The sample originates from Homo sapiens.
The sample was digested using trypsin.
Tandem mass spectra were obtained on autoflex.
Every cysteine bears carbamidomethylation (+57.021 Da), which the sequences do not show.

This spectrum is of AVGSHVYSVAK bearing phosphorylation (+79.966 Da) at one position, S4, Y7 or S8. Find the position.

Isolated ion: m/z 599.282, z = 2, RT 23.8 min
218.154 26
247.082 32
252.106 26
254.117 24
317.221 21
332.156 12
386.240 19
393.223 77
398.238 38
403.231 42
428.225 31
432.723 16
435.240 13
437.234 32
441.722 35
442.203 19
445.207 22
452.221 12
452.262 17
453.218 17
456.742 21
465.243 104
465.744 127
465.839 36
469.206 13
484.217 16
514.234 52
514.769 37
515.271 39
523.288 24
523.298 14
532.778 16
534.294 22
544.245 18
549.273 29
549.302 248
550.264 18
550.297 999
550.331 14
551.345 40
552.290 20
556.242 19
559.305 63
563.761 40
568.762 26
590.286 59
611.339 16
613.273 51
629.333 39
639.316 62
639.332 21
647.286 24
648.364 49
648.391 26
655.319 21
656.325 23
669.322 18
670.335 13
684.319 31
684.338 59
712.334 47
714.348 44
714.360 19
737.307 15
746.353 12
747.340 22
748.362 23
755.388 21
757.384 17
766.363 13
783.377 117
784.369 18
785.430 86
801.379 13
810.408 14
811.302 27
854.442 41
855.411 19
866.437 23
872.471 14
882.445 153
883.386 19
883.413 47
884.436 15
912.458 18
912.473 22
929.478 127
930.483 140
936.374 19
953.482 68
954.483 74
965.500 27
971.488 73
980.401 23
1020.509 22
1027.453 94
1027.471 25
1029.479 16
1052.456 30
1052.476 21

The evidence from y4+ at 484.217 and b7+ at 714.360 fits S8 and not Y7. Fits S8, not S4: y7++ at 442.203, y5+ at 647.286 and y7+ at 883.413. Modification site S8, peptide AVGSHVYS[+79.9663]VAK.

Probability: 99%
Fragment ions: 218.15 y2+; 317.22 y3+; 386.24 y4-H3PO4+; 393.22 y7-H3PO4++; 441.72 b9-H3PO4++; 442.20 y7++; 452.22 b5+; 465.24 y9-H3PO4++; 484.22 y4+; 514.23 y9++; 549.30 y5-H3PO4+; 550.30 p-H3PO4++; 563.76 y10++; 590.29 p-H2O++; 647.29 y5+; 648.36 y6-H3PO4+; 714.36 b7+; 746.35 y6+; 783.38 b8-H3PO4+; 785.43 y7-H3PO4+; 872.47 y8-H3PO4+; 882.45 b9-H3PO4+; 883.41 y7+; 929.48 y9-H3PO4+; 930.48 y9-H3PO4+ iso1; 953.48 b10-H3PO4+; 954.48 b10-H3PO4+ iso1; 1027.45 y9+